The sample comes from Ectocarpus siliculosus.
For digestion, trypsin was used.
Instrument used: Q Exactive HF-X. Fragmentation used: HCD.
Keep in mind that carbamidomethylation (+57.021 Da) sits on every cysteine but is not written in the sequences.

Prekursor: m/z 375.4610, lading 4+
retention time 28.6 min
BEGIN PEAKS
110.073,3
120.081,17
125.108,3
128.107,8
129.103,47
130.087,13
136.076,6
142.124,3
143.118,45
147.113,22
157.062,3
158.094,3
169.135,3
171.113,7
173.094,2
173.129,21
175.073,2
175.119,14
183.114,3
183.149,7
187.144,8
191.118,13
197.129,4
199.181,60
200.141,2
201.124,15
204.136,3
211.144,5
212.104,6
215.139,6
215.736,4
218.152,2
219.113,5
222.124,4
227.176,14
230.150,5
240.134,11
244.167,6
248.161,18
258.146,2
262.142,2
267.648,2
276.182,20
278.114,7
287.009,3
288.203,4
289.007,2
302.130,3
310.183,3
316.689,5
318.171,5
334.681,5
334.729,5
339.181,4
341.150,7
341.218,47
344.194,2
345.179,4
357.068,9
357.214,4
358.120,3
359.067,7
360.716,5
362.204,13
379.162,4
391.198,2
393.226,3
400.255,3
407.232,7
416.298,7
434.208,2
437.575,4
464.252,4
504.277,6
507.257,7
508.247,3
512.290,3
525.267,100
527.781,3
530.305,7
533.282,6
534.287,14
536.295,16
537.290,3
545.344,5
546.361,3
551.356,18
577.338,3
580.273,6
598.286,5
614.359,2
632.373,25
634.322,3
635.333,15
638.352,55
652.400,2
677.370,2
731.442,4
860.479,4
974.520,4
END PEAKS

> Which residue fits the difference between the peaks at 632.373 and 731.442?
Difference 99.069, in line with valine (V) (residue mass 99.068).

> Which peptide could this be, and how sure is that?
GLEKPNEVSELRK
Estimated probability: 99%

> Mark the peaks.
129.103 = y(1)-H2O+ | 143.118 = a(2)+ | 632.373 = y(5)+ | 147.113 = y(1)+ | 536.295 = y(9)++ | 130.087 = y(1)-NH3+ | 171.113 = b(2)+ | 416.298 = y(3)+ | 545.344 = y(4)+ | 316.689 = y(5)++ | 731.442 = y(6)+ | 860.479 = y(7)+ | 974.520 = y(8)+ | 527.781 = y(9)-NH3++ | 200.141 = y(3)-NH3++ | 614.359 = y(5)-H2O+

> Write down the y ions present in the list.
y1, y3, y4, y5, y6, y7, y8 and y9.

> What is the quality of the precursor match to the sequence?
The error is -0.1 ppm relative to the theoretical m/z of 375.4611.